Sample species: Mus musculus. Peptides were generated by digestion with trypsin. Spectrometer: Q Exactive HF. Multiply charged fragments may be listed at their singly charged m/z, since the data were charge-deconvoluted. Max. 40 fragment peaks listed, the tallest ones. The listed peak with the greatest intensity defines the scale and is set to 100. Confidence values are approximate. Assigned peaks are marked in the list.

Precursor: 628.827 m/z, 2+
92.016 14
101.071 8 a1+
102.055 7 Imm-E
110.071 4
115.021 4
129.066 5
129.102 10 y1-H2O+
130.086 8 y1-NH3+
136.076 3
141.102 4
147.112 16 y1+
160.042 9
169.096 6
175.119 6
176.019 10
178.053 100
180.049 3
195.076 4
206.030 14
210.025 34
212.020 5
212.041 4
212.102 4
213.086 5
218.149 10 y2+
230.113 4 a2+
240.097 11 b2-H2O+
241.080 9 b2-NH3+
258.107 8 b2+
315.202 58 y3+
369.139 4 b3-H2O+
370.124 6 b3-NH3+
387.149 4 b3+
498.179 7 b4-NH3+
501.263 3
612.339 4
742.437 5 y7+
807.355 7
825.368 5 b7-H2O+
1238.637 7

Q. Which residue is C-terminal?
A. K = lysine.

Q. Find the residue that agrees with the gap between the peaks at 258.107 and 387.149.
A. The observed gap, 129.042, agrees with the residue mass of glutamate (E), 129.043.

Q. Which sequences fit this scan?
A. QEEQLQSVPAK
Estimated confidence: 99%